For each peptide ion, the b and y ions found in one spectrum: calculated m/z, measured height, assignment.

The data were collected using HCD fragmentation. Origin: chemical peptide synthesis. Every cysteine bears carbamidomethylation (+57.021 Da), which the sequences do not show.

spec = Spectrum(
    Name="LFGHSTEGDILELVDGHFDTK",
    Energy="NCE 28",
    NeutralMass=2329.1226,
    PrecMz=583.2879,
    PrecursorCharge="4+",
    data=[(147.113, 10, "y1"), (248.160, 69, "y2"), (261.160, 8, "b2"), (352.672, 5, "y6^2+"), (363.187, 5, "y3"), (386.685, 4, "b7^2+"), (410.185, 8, "y7^2+"), (425.219, 19, "y11^3+"), (459.719, 19, "y8^2+"), (462.914, 5, "y12^3+"), (472.709, 45, "b9^2+"), (510.256, 12, "y4"), (516.261, 46, "y9^2+"), (529.251, 21, "b10^2+"), (542.272, 6, "b5"), (580.783, 78, "y10^2+"), (585.793, 13, "b11^2+"), (637.325, 100, "y11^2+"), (650.314, 10, "b12^2+"), (690.664, 32, "y19^3+"), (693.867, 12, "y12^2+"), (704.336, 14, "y6"), (739.687, 57, "y20^3+"), (751.380, 7, "y13^2+"), (772.362, 8, "b7"), (779.891, 18, "y14^2+"), (819.363, 38, "y7"), (844.412, 8, "y15^2+"), (918.432, 28, "y8"), (944.411, 86, "b9"), (1031.516, 17, "y9"), (1057.495, 43, "b10"), (1160.558, 6, "y10"), (1170.579, 5, "b11"), (1299.622, 7, "b12")]
)

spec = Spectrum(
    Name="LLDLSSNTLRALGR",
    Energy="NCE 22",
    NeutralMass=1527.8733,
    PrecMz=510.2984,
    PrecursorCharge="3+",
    data=[(227.175, 13, "b2"), (232.140, 1, "y2"), (286.685, 1, "y5^2+"), (342.202, 6, "b3"), (393.751, 1, "y7^2+"), (450.772, 1, "y8^2+"), (455.286, 1, "b4"), (494.288, 4, "y9^2+"), (537.804, 17, "y10^2+"), (542.318, 1, "b5"), (557.317, 1, "b10^2+"), (594.346, 12, "y11^2+"), (629.350, 1, "b6"), (651.860, 100, "y12^2+"), (708.402, 12, "y13^2+")]
)

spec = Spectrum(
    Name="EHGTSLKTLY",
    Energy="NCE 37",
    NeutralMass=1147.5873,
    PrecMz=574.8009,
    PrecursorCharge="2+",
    data=[(182.081, 44, "y1"), (267.109, 100, "b2"), (295.165, 32, "y2"), (324.130, 25, "b3"), (396.213, 5, "y3"), (425.178, 8, "b4"), (427.722, 3, "b8^2+"), (510.280, 9, "y9^2+"), (512.210, 11, "b5"), (524.308, 14, "y4"), (625.294, 23, "b6"), (753.389, 7, "b7"), (854.437, 4, "b8"), (882.493, 8, "y8")]
)

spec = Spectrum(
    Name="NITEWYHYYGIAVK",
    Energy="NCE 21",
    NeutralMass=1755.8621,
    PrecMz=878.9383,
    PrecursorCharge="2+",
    data=[(147.113, 18, "y1"), (228.134, 30, "b2"), (246.181, 14, "y2"), (317.218, 26, "y3"), (329.182, 8, "b3"), (458.225, 14, "b4"), (487.324, 14, "y5"), (644.304, 13, "b5"), (650.387, 12, "y6"), (664.291, 6, "b10^2+"), (714.851, 13, "y11^2+"), (720.833, 11, "b11^2+"), (756.351, 22, "b12^2+"), (765.375, 100, "y12^2+"), (805.886, 11, "b13^2+"), (807.367, 13, "b6"), (813.451, 25, "y7"), (821.917, 5, "y13^2+"), (944.426, 12, "b7"), (950.509, 47, "y8"), (1107.489, 10, "b8"), (1113.573, 42, "y9"), (1270.553, 7, "b9"), (1299.652, 36, "y10"), (1327.574, 4, "b10"), (1428.695, 15, "y11"), (1440.658, 14, "b11"), (1511.695, 18, "b12"), (1529.742, 24, "y12"), (1610.764, 17, "b13")]
)

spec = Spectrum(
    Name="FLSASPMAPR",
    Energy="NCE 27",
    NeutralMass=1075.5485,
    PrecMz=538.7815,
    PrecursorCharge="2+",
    data=[(175.119, 2, "y1"), (261.160, 28, "b2"), (272.172, 4, "y2"), (286.155, 5, "y5^2+"), (329.671, 2, "y6^2+"), (343.209, 2, "y3"), (348.192, 7, "b3"), (365.189, 1, "y7^2+"), (408.705, 1, "y8^2+"), (419.229, 1, "b4"), (465.247, 2, "y9^2+"), (474.249, 1, "y4"), (506.261, 3, "b5"), (571.302, 38, "y5"), (658.334, 23, "y6"), (729.371, 14, "y7"), (805.391, 1, "b8"), (816.403, 100, "y8"), (929.487, 4, "y9")]
)

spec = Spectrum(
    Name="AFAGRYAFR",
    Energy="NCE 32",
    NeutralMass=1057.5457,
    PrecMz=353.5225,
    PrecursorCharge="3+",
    data=[(175.119, 20, "y1"), (219.113, 7, "b2"), (322.187, 4, "y2"), (356.698, 1, "y5^2+"), (385.209, 15, "y6^2+"), (393.224, 10, "y3"), (420.727, 100, "y7^2+"), (494.262, 34, "y8^2+"), (556.288, 23, "y4"), (666.336, 10, "b6")]
)

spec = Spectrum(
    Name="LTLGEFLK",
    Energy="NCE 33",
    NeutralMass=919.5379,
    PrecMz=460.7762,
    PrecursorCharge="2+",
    data=[(147.113, 20, "y1"), (215.139, 45, "b2"), (260.197, 31, "y2"), (353.710, 3, "y6^2+"), (385.245, 1, "b4"), (404.234, 1, "y7^2+"), (407.265, 35, "y3"), (536.308, 9, "y4"), (593.329, 83, "y5"), (661.356, 2, "b6"), (706.413, 100, "y6"), (807.461, 59, "y7")]
)

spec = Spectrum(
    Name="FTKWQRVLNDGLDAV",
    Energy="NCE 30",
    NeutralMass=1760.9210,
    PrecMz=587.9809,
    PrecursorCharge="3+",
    data=[(118.086, 48, "y1"), (189.123, 28, "y2"), (249.123, 7, "b2"), (304.150, 3, "y3"), (377.218, 3, "b3"), (530.309, 3, "b8^2+"), (563.298, 3, "b4"), (587.330, 7, "b9^2+"), (644.844, 16, "b10^2+"), (673.354, 47, "b11^2+"), (691.356, 2, "b5"), (729.896, 19, "b12^2+"), (787.410, 100, "b13^2+"), (822.928, 17, "b14^2+"), (847.457, 5, "b6"), (946.526, 4, "b7"), (1059.610, 6, "b8"), (1345.701, 2, "b11")]
)

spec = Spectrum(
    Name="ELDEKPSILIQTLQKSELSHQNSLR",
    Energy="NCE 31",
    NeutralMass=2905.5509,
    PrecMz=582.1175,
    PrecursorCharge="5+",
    data=[(175.119, 71, "y1"), (243.134, 30, "b2"), (288.203, 11, "y2"), (377.701, 36, "y6^2+"), (477.759, 12, "y8^2+"), (489.278, 32, "y4"), (513.946, 14, "y13^3+"), (542.281, 15, "y9^2+"), (547.629, 52, "y14^3+"), (585.797, 34, "y10^2+"), (590.315, 65, "y15^3+"), (617.337, 62, "y5"), (628.010, 100, "y16^3+"), (649.844, 74, "y11^2+"), (665.704, 63, "y17^3+"), (713.873, 41, "y12^2+"), (732.410, 17, "y19^3+"), (754.395, 40, "y6"), (764.760, 52, "y20^3+"), (770.416, 45, "y13^2+"), (799.383, 27, "b7"), (820.939, 72, "y14^2+"), (841.427, 26, "y7"), (884.969, 40, "y15^2+"), (912.467, 54, "b8"), (1170.586, 15, "y10")]
)

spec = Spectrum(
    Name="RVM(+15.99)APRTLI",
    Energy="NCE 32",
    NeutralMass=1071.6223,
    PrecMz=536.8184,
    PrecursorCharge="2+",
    data=[(132.102, 42, "y1"), (245.186, 58, "y2"), (256.177, 15, "b2"), (364.205, 100, "b6^2+"), (403.212, 18, "b3"), (414.729, 61, "b7^2+"), (458.768, 10, "y8^2+"), (471.271, 70, "b8^2+"), (474.249, 59, "b4"), (599.388, 58, "y5"), (670.425, 51, "y6"), (817.460, 28, "y7"), (916.528, 37, "y8")]
)

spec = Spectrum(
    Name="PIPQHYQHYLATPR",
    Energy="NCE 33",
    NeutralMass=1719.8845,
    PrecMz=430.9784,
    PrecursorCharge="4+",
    data=[(175.119, 20, "y1"), (211.144, 32, "b2"), (272.172, 39, "y2"), (373.219, 19, "y3"), (444.257, 100, "y4"), (504.257, 9, "y12^3+"), (557.341, 91, "y5"), (574.796, 6, "y9^2+"), (643.325, 28, "y10^2+"), (720.404, 51, "y6"), (857.463, 18, "y7")]
)

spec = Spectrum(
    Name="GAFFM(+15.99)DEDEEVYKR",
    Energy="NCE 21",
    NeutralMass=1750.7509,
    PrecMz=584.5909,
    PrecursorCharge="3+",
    data=[(129.066, 9, "b2"), (175.119, 1, "y1"), (276.134, 19, "b3"), (283.176, 1, "y4^2+"), (303.214, 1, "y2"), (347.698, 2, "y5^2+"), (412.219, 3, "y6^2+"), (423.203, 3, "b4"), (466.277, 2, "y3"), (469.733, 1, "y7^2+"), (534.254, 4, "y8^2+"), (570.238, 3, "b5"), (591.767, 21, "y9^2+"), (665.285, 53, "y10^2+"), (685.265, 1, "b6"), (694.388, 1, "y5"), (738.819, 100, "y11^2+"), (812.353, 47, "y12^2+"), (823.431, 1, "y6"), (938.458, 1, "y7"), (1067.500, 1, "y8"), (1182.527, 1, "y9")]
)